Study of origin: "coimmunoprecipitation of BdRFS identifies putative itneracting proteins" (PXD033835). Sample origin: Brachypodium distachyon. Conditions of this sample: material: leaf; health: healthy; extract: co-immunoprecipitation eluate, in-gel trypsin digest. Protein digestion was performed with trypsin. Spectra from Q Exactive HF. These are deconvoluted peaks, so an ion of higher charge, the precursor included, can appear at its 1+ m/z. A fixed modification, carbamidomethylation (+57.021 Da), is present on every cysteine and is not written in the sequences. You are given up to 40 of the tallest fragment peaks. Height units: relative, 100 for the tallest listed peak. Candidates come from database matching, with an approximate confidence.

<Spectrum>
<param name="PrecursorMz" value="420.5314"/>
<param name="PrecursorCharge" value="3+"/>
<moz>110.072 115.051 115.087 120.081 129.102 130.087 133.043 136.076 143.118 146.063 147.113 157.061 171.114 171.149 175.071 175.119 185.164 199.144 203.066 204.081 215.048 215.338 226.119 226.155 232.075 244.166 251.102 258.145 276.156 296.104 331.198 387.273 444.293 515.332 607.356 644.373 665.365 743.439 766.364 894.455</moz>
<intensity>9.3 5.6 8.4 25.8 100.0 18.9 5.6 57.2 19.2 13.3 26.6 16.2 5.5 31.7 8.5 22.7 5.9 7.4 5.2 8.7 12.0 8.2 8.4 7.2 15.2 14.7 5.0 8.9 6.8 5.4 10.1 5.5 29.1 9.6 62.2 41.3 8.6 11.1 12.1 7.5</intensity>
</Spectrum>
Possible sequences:
1. SDYKDEFVEK (near certain, 99%)
Monoisotopic mass: 1258.5717 Da; Precursor error: +0.5 ppm; Backbone bonds with an ion: 5 of 9; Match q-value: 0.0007; Protein: dihydrolipoyllysine-residue succinyltransferase (LOC100824660, I1GQ82); Taxon: Brachypodium distachyon; Neutral mass: 1258.572 Da; Order not fixed by the main ion series: S1-D2, D5-V8
Identified fragments: 120.081 [immonium F], 129.102 [y1-H2O], 130.087 [y1-NH3], 136.076 [immonium Y], 147.113 [y1], 175.071 [a2], 203.066 [b2], 258.145 [y2-H2O], 276.156 [y2], 766.364 [y6], 894.455 [y7]